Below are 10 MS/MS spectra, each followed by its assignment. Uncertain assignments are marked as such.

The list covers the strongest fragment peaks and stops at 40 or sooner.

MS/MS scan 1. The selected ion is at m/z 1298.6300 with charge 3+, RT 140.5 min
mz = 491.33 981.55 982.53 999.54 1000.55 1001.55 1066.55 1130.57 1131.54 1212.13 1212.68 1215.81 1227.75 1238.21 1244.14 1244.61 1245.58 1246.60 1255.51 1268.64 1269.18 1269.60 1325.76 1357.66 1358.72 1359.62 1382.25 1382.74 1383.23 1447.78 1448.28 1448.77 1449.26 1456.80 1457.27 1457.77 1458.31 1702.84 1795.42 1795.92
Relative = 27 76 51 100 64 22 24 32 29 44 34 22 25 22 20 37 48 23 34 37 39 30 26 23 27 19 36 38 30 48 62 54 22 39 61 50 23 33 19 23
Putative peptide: (+304.21)-ADNNFN(+0.98)K(+304.21)EQQN(+0.98)AFYEILNMPNLNEEQR
Estimated probability: 20%
Not ruled out: (+304.21)-ADNNFN(+0.98)K(+304.21)EQQNAFYEILNMPNLNEEQR picked at isotope +1 15%; (+304.21)-ADNNFN(+0.98)K(+304.21)EQ(+0.98)QNAFYEILNMPNLNEEQR 15%; (+304.21)-ADNNFN(+0.98)K(+304.21)EQQ(+0.98)NAFYEILNMPNLNEEQR 15%
Labelled peaks (best match): b(2) at 491.33, b(6) at 981.55, b(6) 13C at 982.53, y(8) at 999.54, y(8) 13C at 1000.55, b(13)++ at 1066.55, y(9) at 1130.57, y(9) 13C at 1131.54, b(15)++ at 1212.68, y(10) at 1244.61, b(16)++ at 1269.18, b(17)++ at 1325.76, y(11) at 1357.66, b(18)++ at 1382.74, b(19)++ at 1448.28, y(21)++ at 1457.27

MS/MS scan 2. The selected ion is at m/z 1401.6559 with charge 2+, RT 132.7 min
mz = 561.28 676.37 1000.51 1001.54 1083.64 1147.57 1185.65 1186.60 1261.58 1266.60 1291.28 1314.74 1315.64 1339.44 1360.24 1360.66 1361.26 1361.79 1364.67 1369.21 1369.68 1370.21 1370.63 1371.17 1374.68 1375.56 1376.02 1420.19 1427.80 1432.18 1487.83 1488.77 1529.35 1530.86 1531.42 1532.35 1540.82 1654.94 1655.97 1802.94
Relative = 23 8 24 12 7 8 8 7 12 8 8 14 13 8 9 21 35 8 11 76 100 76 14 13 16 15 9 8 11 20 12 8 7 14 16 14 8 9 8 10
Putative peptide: (+304.21)-EQQNAFYEILN(+0.98)M(+15.99)PNLN(+0.98)EEQR
Estimated probability: 30%
Not ruled out: (+304.21)-EQQNAFYEILNM(+15.99)PNLN(+0.98)EEQR picked at isotope +1 25%; (+304.21)-EQ(+0.98)QNAFYEILNM(+15.99)PNLN(+0.98)EEQR 5%; (+304.21)-EQQ(+0.98)NAFYEILNM(+15.99)PNLN(+0.98)EEQR 5%
Labelled peaks (best match): y(4) at 561.28, y(5) at 676.37, y(8) at 1000.51, y(8) 13C at 1001.54, y(9) at 1147.57, b(7) at 1185.65, b(7) 13C at 1186.60, b(8) at 1314.74, b(8) 13C at 1315.64, b(9) at 1427.80, b(10) at 1540.82, b(12) at 1802.94

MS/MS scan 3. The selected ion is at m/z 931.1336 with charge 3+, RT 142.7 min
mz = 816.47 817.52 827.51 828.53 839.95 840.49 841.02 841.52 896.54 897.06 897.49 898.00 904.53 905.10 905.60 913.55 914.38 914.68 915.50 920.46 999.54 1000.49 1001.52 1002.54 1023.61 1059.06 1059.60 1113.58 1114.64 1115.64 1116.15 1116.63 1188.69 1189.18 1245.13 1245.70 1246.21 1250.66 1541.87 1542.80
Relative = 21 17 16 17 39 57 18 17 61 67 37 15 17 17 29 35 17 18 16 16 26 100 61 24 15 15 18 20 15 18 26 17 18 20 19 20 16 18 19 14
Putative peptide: (+304.21)-EQQN(+0.98)AFYEILHLPN(+0.98)LNEEQR
Estimated probability: 30%
Not ruled out: (+304.21)-EQQ(+0.98)NAFYEILHLPN(+0.98)LNEEQR 25%; (+304.21)-EQ(+0.98)QNAFYEILHLPN(+0.98)LNEEQR 20%
Labelled peaks (best match): b(11)++ at 839.95, b(12)++ at 896.54, y(8) at 1000.49, y(8) 13C at 1001.52, b(6) at 1023.61, b(15)++ at 1059.06, y(9) at 1113.58, y(9) 13C at 1114.64, y(18)++ at 1115.64, b(18)++ at 1245.13, y(10) at 1250.66, b(10) at 1541.87, b(10) 13C at 1542.80

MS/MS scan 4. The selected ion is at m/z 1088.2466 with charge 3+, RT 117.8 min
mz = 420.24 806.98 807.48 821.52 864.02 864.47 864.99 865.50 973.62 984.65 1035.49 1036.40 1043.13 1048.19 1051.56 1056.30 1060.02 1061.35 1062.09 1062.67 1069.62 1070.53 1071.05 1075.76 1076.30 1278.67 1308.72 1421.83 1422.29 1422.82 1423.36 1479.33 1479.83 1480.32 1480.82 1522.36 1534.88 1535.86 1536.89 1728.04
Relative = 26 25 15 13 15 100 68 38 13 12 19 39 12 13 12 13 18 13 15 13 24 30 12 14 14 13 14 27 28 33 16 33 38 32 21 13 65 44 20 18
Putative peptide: (+304.21)-N(+0.98)GFIQSLK(+304.21)DDPSQSTN(+0.98)VLGEAK(+304.21)
Estimated probability: 45%
Not ruled out: (+304.21)-N(+0.98)GFIQSLK(+304.21)DDPSQ(+0.98)STNVLGEAK(+304.21) 5%; (+304.21)-NGFIQ(+0.98)SLK(+304.21)DDPSQSTN(+0.98)VLGEAK(+304.21) 5%
Labelled peaks (best match): b(1) at 420.24, b(9)++ at 806.98, y(5) at 821.52, b(10)++ at 864.47, y(7) at 1035.49, b(18)++ at 1278.67, y(21)++ at 1422.29, b(8)-H2O at 1479.83, b(10) at 1728.04

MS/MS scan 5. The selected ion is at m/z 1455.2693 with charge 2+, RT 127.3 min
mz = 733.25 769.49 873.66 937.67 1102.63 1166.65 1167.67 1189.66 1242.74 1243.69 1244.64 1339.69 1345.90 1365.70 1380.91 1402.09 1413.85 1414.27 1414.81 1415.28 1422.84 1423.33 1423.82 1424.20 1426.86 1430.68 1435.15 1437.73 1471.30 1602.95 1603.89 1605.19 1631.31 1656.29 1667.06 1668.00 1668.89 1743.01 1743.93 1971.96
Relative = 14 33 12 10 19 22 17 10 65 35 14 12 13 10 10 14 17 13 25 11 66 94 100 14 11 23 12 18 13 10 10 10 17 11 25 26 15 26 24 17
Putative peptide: (+304.21)-IITHPNFN(+0.98)GNTLDNDIM(+15.99)LIK(+304.21) picked at isotope +1
Estimated probability: 45%
Not ruled out: (+304.21)-IITHPNFN(+0.98)GN(+0.98)TLDNDIM(+15.99)LIK(+304.21) 15%; (+304.21)-IITHPN(+0.98)FN(+0.98)GNTLDNDIM(+15.99)LIK(+304.21) 10%; (+304.21)-IITHPNFN(+0.98)GNTLDN(+0.98)DIM(+15.99)LIK(+304.21) 5%
Labelled peaks (best match): b(4) at 769.49, y(5) at 937.67, y(7) at 1166.65, y(7) 13C at 1167.67, y(18)++ at 1189.66, b(8) at 1242.74, b(8) 13C at 1243.69, b(10) at 1413.85, y(12) at 1667.06, y(12) 13C at 1668.00, b(13) at 1743.01, b(13) 13C at 1743.93, b(15) at 1971.96

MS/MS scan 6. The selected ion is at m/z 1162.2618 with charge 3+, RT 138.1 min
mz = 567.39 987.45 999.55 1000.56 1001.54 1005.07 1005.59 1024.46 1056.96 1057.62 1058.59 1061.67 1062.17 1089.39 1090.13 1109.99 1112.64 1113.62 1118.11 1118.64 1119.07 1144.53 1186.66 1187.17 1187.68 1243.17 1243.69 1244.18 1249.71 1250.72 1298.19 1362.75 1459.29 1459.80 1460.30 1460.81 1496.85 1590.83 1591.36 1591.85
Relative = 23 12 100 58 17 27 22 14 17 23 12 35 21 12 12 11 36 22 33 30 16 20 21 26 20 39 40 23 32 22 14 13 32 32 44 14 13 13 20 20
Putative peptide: (+304.21)-FN(+0.98)K(+304.21)EQQNAFYEILHLPNLNEEQ(+0.98)R
Estimated probability: 15%
Not ruled out: (+304.21)-FN(+0.98)K(+304.21)EQQNAFYEILHLPNLN(+0.98)EEQR 10%; (+304.21)-FN(+0.98)K(+304.21)EQQNAFYEILHLPN(+0.98)LNEEQR 10%; (+304.21)-FNK(+304.21)EQQN(+0.98)AFYEILHLPNLNEEQR picked at isotope +1 10%
Labelled peaks (best match): b(2) at 567.39, b(3) at 999.55, y(8) at 1000.56, y(8) 13C at 1001.54, b(11)++ at 1005.07, b(12)++ at 1061.67, y(9) at 1113.62, b(13)++ at 1118.11, b(14)++ at 1186.66, b(15)++ at 1243.17, y(20)++ at 1243.69, y(10) at 1250.72, y(21)++ at 1459.80, b(21)++ at 1591.36

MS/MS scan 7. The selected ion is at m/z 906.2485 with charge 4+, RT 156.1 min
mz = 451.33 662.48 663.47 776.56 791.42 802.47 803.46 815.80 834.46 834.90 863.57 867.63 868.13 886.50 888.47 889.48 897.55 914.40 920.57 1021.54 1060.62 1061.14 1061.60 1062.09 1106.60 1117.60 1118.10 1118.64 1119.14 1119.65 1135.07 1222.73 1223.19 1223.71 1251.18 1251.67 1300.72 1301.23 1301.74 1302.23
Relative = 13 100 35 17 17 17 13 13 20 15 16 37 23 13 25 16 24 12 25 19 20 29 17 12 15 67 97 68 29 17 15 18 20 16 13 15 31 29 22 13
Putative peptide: (+304.21)-M(+15.99)ALNLWPVPHGLEDLLNPIGVTGSNPNK(+304.21) picked at isotope +1
Estimated probability: 65%
Not ruled out: (+304.21)-M(+15.99)ALNLWPVPHGLEDLLN(+0.98)PIGVTGSNPNK(+304.21) 10%; (+304.21)-M(+15.99)ALN(+0.98)LWPVPHGLEDLLNPIGVTGSNPNK(+304.21) 10%
Protein's organism: Mus musculus
Labelled peaks (best match): y(1) at 451.33, y(3) at 662.48, y(3) 13C at 663.47, y(4) at 776.56, y(5) or b(5) at 863.57, y(6) at 920.57, y(7) at 1021.54, b(16)++ at 1060.62, b(17)++ at 1117.60, a(7) at 1118.64, b(19)++ at 1222.73, b(20)++ at 1251.67, b(21)++ at 1300.72

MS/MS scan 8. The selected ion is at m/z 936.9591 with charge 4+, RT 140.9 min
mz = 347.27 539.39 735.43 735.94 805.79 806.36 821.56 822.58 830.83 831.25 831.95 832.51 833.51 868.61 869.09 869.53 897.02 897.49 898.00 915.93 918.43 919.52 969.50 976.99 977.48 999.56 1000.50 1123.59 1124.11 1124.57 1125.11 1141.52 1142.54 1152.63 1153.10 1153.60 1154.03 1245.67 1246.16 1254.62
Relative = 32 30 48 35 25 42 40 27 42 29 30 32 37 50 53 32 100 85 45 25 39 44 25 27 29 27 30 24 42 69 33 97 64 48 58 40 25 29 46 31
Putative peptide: (+304.21)-GSLVALGFSDGQEARPEDIGWLN(+0.98)GYNETTGER picked at isotope +1
Estimated probability: 85%
Formula: C155[13C]7H247N44[15N]O57; Monoisotopic mass: 3742.8018 Da; Share of listed intensity explained: 32%; Protein's organism: Mus musculus
Labelled peaks: y(14)++ at 805.79, y(7) at 806.36, b(15)++ at 897.02, y(8) at 969.50, b(19)++ at 1124.57, y(10) at 1141.52, y(10) 13C at 1142.54, b(20)++ at 1152.63, b(21)++ at 1245.67, y(11) at 1254.62

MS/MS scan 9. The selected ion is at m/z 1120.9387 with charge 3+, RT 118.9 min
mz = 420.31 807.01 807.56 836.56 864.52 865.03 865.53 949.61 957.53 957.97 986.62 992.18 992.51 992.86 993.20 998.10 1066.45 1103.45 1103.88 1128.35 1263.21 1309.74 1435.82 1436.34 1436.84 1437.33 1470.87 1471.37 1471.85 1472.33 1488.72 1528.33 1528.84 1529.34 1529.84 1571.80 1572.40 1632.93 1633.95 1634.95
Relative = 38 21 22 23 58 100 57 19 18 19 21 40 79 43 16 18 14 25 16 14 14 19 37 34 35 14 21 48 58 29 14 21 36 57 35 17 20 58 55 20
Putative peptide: (+304.21)-N(+0.98)GFIQSLK(+304.21)DDPSQ(+0.98)SANVLGEAQK(+304.21)
Estimated probability: 15%
Not ruled out: (+304.21)-N(+0.98)GFIQSLK(+304.21)DDPSQSAN(+0.98)VLGEAQK(+304.21) 15%; (+304.21)-N(+0.98)GFIQSLK(+304.21)DDPSQSANVLGEAQK(+304.21) picked at isotope +1 10%
Labelled peaks (best match): b(1) at 420.31, b(9)++ at 807.01, y(5) at 836.56, b(10)++ at 864.52, y(6) at 949.61, b(18)++ at 1263.21, y(22)++ at 1471.37

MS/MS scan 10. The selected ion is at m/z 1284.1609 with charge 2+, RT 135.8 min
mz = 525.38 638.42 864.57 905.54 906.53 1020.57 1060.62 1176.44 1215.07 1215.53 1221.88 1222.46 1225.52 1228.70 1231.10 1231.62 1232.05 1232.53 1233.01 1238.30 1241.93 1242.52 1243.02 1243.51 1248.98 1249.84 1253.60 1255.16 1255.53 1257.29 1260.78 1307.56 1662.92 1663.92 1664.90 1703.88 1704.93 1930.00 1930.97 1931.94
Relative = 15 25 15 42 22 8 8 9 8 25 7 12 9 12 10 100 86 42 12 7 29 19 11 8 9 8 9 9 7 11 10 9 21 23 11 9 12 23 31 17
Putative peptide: (+304.21)-GYLPEPVTVTWN(+0.98)SGTLTN(+0.98)GVR
Estimated probability: 90%
Formula: C108[13C]7H179N28[15N]O37; Monoisotopic mass: 2566.3222 Da; Share of listed intensity explained: 34%; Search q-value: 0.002
Labelled peaks: b(2) at 525.38, b(3) at 638.42, b(5) at 864.57, y(9) at 905.54, y(9) 13C at 906.53, y(10) at 1020.57, b(7) at 1060.62, b(9) at 1260.78, y(12) at 1307.56, b(12) at 1662.92, b(12) 13C at 1663.92, y(16) at 1703.88, y(18) at 1930.00, y(18) 13C at 1930.97

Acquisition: This sample is of Mus musculus origin. Sample details: strain: Ht22; material: cells; extract: PI3K p85 immunoprecipitate; mixed channels: astrocyte conditioned media x3, cell-free media x3, blocking-peptide negative control. Protein digestion was performed with trypsin. Mass spectrometer Orbitrap Fusion, fragmentation CID. MS2 resolution: low (0.5 m/z tolerance).